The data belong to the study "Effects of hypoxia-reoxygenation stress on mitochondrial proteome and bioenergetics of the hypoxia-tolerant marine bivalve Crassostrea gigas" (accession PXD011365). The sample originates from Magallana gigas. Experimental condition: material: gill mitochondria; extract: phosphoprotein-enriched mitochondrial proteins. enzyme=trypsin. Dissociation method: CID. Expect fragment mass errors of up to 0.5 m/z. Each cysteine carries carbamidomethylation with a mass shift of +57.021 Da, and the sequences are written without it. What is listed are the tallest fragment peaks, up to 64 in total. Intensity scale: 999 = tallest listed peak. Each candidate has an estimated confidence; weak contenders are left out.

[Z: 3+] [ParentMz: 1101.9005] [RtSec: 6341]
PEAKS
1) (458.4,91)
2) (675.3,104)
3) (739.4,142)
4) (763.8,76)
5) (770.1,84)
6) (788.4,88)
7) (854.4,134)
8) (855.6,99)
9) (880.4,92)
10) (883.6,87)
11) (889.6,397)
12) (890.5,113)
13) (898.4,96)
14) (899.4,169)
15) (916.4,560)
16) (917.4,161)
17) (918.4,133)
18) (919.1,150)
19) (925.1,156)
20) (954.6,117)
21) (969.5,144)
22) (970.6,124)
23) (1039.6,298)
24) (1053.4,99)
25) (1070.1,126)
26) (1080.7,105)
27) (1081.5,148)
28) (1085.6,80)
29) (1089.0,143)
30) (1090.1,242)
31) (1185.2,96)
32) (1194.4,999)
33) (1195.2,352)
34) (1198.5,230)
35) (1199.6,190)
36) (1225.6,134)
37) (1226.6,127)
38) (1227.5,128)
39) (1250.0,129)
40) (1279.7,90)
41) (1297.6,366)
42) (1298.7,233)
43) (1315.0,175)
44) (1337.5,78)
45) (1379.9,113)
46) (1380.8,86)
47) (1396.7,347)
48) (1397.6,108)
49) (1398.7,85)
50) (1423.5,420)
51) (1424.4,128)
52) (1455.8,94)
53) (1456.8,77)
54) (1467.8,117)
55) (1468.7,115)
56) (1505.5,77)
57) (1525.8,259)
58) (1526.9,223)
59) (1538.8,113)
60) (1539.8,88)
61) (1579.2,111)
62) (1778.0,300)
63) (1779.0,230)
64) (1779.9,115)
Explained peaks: 1194.4 is y25(2+) | 916.4 is y19-18(2+) or y19-17(2+) | 1423.5 is y29(2+) | 889.6 is y18(2+) | 1297.6 is y12 | 1396.7 is y13 | 1778.0 is y18 | 1039.6 is y22(2+) | 1298.7 is y12 M+1 | 1198.5 is y11 | 1779.0 is y18 M+1 | 1199.6 is y11 M+1 | 899.4 is b8-18 | 925.1 is y19(2+) | 919.1 is b19(2+) | 969.5 is y9 | 1089.0 is y23(2+) | 739.4 is y7 | 854.4 is y8 | 1225.6 is b25(2+) | 954.6 is b20(2+) | 1467.8 is y14 | 1468.7 is y14 M+1 | 1538.8 is y15 | 1379.9 is y28(2+) | 1579.2 is b32(2+) or y32-18(2+) | 1397.6 is y13 M+1 | 675.3 is b6 | 1185.2 is y25-18(2+) | 1455.8 is b14 | 880.4 is y18-18(2+) | 788.4 is b7 | 1539.8 is y15 M+1 | 883.6 is b18(2+) | 770.1 is y15(2+) | 1456.8 is b14 M+1
Matches: {"KTDNSELQ(deam)PLVSAAAPAAAAVVTQDDHGSPTIK": "45%", "KTDNSELQPLVSAAAPAAAAVVTQDDHGSPTIK selected as M+1": "45%"}
The 1 Da shift has two readings: isotope or deamidation.
Measured neutral mass: 3302.680 Da